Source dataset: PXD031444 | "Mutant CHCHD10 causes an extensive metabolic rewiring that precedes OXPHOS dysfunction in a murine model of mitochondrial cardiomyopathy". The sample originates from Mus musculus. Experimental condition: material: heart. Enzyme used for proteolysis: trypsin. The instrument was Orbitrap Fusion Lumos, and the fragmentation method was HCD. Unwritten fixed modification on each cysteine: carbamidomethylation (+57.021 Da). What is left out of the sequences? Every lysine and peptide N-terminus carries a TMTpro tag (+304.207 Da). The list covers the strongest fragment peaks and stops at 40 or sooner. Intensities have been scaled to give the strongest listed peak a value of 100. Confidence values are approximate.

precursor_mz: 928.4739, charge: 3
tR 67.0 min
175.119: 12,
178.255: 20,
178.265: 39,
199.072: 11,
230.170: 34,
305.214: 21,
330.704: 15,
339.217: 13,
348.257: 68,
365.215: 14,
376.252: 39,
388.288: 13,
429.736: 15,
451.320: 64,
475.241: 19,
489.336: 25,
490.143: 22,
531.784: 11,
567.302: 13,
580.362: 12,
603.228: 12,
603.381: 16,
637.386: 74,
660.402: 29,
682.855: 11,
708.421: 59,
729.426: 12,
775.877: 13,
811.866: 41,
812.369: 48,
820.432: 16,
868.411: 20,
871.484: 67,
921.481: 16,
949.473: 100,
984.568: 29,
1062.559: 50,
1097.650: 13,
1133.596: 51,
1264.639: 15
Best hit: ALGGGCELAMM(+15.99)CDIIYAGEK (0.85)
PTMs: oxidation on M11 | Molecular formula: C106[13C]14H197N25[15N]4O37S4 | Mass error: +12.2 ppm | Backbone bonds with an ion: 16 of 19 | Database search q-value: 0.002 | Protein match: Enoyl-CoA hydratase, mitochondrial (Echs1, Q8BH95) | Protein's organism: Mus musculus | Observed mass: 2782.400 Da
Assignments:
305.214 tag ion
348.257 a1
376.252 b1
451.320 y1
489.336 b2
580.362 y2
603.381 b4
637.386 y3
660.402 b5
708.421 y4
820.432 b6
871.484 y5
921.481 a7
949.473 b7
984.568 y6
1062.559 b8
1097.650 y7
1133.596 b9
1264.639 b10